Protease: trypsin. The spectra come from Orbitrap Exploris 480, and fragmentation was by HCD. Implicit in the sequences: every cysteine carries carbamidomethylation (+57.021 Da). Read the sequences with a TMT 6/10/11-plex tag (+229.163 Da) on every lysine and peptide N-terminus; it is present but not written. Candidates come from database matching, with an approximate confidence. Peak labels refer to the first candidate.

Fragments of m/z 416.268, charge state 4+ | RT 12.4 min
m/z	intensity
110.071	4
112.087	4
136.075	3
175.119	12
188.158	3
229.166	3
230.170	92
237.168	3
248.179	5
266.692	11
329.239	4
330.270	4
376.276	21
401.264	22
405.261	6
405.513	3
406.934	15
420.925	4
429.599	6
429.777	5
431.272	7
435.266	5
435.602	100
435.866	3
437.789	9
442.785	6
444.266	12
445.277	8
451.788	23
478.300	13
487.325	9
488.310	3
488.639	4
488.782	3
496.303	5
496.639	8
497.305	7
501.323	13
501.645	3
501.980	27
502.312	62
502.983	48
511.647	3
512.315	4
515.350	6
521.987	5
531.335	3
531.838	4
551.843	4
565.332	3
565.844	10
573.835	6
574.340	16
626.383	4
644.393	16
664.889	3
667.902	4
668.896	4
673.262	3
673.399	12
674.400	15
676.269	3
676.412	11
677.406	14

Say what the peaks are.
y1 376.276 | y2++ 266.692 | y5++ 431.272 | y6+++ 406.934 | y7+++ 445.277 | b1 329.239 | b2 444.266 | b3++ 401.264 | b4++ 451.788 | b5++ 501.323 | b6++ 565.844 | b7+++ 429.599 | y2-NH3 515.350 | y3-NH3 644.393 | b4-H2O++ 442.785 | internal DKT 574.340 | Imm-R-NH3 112.087 | intact tag 230.170

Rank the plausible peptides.
VDKTVERK [0.99]

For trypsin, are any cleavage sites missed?
2, namely after K3 and R7.

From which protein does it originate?
Immunoglobulin heavy constant gamma 2 (IGHG2, P01859), residues 94 to 101.

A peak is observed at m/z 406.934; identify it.
Ion: y6+++. m/z: 406.934. Corresponds to the last 6 residues (KTVERK), charge 3+.

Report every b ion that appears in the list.
b1, b2, b3, b4, b5, b6 and b7.